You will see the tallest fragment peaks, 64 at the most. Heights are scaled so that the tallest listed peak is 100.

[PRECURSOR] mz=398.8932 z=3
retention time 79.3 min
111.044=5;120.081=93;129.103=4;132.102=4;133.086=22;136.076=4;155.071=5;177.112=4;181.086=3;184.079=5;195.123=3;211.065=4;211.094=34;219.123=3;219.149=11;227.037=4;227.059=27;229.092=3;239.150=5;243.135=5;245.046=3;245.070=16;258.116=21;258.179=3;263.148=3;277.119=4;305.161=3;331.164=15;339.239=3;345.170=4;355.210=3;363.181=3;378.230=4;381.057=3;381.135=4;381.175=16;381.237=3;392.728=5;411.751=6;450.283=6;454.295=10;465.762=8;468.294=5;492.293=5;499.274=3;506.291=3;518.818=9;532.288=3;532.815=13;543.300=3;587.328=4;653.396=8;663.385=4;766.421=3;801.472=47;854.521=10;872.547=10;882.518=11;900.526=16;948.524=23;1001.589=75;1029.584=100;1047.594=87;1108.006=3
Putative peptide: FVRELRVEF [98%]
Modifications: none
Calculated mass: 1193.6557 Da
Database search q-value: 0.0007
From protein: F-box only protein 33 (FBXO33, Q7Z6M2)
Location: 135-143
Organism: Homo sapiens
Measured neutral mass: 1193.658 Da
Order not shown by the fragments: R3-E4, L5-R6, V7-E8
Identified fragments: 120.081 F immonium, 219.149 a2, 243.135 internal EL, 277.119 y2-H2O, 392.728 b6-NH3^2, 465.762 y7-H2O^2, 506.291 b8-H2O^2, 532.288 b4, 663.385 y5, 801.472 b6, 948.524 y7, 1001.589 a8, 1029.584 b8, 1047.594 y8

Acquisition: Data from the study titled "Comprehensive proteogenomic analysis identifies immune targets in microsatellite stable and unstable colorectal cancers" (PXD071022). The specimen is from Homo sapiens. The peptides went into the measurement without being digested by a protease. Mass spectrometer used: Orbitrap Ascend.